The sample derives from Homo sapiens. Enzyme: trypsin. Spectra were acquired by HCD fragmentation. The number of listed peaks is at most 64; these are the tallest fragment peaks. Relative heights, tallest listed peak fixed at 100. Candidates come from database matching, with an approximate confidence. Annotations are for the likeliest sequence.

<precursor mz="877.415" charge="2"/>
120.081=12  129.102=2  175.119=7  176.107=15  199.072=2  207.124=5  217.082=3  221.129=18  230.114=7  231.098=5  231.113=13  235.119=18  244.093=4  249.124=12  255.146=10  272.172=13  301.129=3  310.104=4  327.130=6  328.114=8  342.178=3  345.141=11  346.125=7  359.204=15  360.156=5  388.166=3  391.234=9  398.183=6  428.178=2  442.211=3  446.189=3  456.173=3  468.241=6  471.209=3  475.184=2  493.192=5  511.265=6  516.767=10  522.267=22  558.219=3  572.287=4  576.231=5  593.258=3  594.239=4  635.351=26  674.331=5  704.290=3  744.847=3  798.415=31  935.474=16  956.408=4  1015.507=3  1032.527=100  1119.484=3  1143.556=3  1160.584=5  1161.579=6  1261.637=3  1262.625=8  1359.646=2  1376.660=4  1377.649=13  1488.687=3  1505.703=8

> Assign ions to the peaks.
ion	m/z
y1	175.119
y2	272.172
y3	359.204
y4	522.267
y5	635.351
y6	798.415
y7	935.474
y7^2+	468.241
y8	1032.527
y8^2+	516.767
y9	1160.584
y10	1261.637
y11	1376.660
y12	1505.703
b2	249.124
b4	493.192
b5	594.239
b8	956.408
b9	1119.484
y2-NH3	255.146
y3-NH3	342.178
y8-NH3	1015.507
y9-NH3	1143.556
y9-NH3^2+	572.287
y12-NH3	1488.687
y12-NH3^2+	744.847
b2-H2O	231.113
b3-H2O	360.156
b4-H2O	475.184
b5-H2O	576.231
b6-H2O	704.290
a2	221.129
int DT-H2O	199.072
int PH-CO	207.124
int DT	217.082
int TQ	230.114
int TQ(deam)	231.098
int PH	235.119
int HY	301.129
int DTQ-H2O	327.130
int TQ(deam)D-H2O	328.114
int DTQ	345.141
int TQ(deam)D	346.125
int PHY	398.183
int PHYI	511.265
int PHYIY	674.331
immonium F	120.081
y9 iso1	1161.579

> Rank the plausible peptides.
#1 FTQ(deam)DTQPHYIYSPR (confident)

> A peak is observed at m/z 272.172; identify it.
Peak at m/z 272.172, assigned y2: the last 2 residues (PR), charge 1+.

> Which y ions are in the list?
y1, y2, y3, y4, y5, y6, y7, y8, y9, y10, y11 and y12.

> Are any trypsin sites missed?
None.

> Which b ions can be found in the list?
b2, b4, b5, b8 and b9.